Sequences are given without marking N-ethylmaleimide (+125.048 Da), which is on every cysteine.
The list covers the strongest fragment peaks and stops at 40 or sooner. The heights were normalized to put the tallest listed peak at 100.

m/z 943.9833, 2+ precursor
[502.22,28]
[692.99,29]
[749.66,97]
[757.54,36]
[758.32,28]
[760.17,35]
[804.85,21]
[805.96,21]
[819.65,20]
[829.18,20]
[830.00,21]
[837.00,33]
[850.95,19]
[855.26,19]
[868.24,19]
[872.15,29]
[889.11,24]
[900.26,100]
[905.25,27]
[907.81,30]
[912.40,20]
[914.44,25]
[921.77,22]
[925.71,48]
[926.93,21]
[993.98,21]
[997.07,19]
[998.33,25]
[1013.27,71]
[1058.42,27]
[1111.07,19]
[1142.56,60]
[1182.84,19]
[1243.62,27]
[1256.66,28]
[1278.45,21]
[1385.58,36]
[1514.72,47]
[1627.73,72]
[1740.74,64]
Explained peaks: {"502.22": "y4+", "1058.42": "y9+", "1243.62": "y11+ +NA", "749.66": "y13++ +RV", "829.18": "b7+", "900.26": "b8+ +A", "1013.27": "b9+ +L", "1142.56": "b10+ +E", "1256.66": "b11+ +N", "1385.58": "b12+ +E", "1514.72": "b13+ +E", "1627.73": "b14+ +I", "1740.74": "b15+ +I"}
Peptide candidates: {"SWDRVNAALENEEIIK": 0.99}
Calculated mass: 1885.9534 Da | Matched intensity: 50% | Cleavages seen: 11 of 15 | Measured neutral mass: 1885.952 Da | Order not shown by the fragments: S1-D3, R4-V5, N6-A7

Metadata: Protein digestion was performed with trypsin. Spectra from Orbitrap Fusion Lumos, fragmentation method CID. Fragment masses are of low resolution, good to about 0.5 m/z.